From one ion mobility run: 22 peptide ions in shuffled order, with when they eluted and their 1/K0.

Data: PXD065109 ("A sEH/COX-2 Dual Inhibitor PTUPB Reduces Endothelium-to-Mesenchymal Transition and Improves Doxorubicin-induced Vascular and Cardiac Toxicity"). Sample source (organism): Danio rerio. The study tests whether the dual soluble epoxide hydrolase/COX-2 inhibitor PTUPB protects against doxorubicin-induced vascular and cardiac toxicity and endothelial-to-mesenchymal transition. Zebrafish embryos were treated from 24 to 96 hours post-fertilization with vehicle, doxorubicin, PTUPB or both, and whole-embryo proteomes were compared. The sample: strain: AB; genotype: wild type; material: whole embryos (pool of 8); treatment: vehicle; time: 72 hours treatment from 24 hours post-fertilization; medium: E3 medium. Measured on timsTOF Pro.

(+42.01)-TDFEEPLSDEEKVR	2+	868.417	59.8	1.095
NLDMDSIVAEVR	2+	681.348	67.1	0.919
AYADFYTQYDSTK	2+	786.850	56.8	0.987
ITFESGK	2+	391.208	24.0	0.705
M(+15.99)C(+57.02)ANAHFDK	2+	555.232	17.8	0.830
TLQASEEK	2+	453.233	16.3	0.787
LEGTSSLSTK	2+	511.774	50.1	0.809
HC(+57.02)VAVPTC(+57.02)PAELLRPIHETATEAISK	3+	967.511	69.9	1.023
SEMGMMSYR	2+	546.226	60.8	0.847
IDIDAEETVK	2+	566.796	53.0	0.865
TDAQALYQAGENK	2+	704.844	50.0	0.943
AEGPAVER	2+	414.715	18.5	0.737
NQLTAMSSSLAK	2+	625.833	60.3	0.910
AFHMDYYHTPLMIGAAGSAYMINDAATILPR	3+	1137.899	69.3	1.309
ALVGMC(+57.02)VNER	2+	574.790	62.8	0.887
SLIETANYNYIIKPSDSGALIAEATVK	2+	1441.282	67.6	1.451
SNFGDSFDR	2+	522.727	53.7	0.815
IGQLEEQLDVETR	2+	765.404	61.5	1.011
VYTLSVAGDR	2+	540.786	60.0	0.843
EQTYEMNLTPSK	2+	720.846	52.9	0.947
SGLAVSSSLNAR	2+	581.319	55.5	0.890
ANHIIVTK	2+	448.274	20.7	0.784